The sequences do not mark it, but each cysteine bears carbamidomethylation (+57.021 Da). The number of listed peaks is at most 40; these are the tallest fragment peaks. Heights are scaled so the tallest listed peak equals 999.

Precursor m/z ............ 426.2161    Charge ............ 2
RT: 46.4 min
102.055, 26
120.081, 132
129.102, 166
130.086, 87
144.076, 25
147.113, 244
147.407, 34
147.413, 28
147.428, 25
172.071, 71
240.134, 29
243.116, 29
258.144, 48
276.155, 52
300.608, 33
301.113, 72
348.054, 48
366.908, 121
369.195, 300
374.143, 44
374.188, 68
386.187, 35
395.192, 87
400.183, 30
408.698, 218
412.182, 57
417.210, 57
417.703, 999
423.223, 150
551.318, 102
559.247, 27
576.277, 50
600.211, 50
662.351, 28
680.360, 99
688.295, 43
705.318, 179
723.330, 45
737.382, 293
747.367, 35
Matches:
1. NGEKFEK - high
Modifications: none | Cleavages seen: 6 of 6 | Residues the ladder does not order: none
Fragment matches:
- 102.055: imm E
- 120.081: imm F
- 129.102: y1-H2O
- 130.086: y1-NH3
- 144.076: a2
- 147.113: y1
- 172.071: b2
- 258.144: y2-H2O
- 276.155: y2
- 301.113: b3
- 369.195: y6 2+
- 412.182: b4-NH3
- 417.210: prec-H2O 2+
- 417.703: prec-NH3 2+
- 423.223: y3
- 551.318: y4
- 559.247: b5-NH3
- 576.277: b5
- 662.351: y5-H2O
- 680.360: y5
- 688.295: b6-NH3
- 705.318: b6
- 737.382: y6

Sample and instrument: Recorded for this sample: run type: standard. Fragment ions were generated by HCD. Origin: chemical peptide synthesis.